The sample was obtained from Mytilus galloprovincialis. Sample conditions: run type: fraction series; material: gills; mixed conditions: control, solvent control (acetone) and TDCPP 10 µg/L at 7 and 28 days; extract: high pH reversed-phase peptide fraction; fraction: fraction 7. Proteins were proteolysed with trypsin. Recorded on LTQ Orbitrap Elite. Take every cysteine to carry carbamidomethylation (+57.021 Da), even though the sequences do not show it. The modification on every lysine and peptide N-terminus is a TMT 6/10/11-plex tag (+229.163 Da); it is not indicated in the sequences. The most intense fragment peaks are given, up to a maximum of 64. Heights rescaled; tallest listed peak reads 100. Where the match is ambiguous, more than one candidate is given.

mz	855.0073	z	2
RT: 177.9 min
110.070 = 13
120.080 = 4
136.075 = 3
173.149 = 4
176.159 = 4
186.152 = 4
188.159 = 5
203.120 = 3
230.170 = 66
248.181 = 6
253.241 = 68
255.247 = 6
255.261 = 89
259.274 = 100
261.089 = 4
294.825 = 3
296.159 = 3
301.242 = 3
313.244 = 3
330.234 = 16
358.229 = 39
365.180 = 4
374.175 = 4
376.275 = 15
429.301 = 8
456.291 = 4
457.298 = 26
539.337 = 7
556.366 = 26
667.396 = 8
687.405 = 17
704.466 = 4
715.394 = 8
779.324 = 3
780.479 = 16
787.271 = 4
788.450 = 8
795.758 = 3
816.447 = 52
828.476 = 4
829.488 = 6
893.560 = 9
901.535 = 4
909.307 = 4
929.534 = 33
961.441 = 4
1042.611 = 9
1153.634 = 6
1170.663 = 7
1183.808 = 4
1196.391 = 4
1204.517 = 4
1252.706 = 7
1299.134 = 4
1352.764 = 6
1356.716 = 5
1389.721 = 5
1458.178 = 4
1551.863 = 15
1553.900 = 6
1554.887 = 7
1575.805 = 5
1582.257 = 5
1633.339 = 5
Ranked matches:
1) QVVMEILQYK [99%]
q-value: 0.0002; Residues the ladder does not order: none
Marked peaks:
- 136.075: imm Y
- 230.170: intact tag
- 330.234: a1
- 358.229: b1
- 374.175: internal MEI
- 376.275: y1
- 429.301: a2
- 457.298: b2
- 539.337: y2
- 556.366: b3
- 667.396: y3
- 687.405: b4
- 780.479: y4
- 788.450: a5
- 816.447: b5
- 893.560: y5
- 901.535: a6
- 929.534: b6
- 1042.611: b7
- 1153.634: y7
- 1170.663: b8
- 1252.706: y8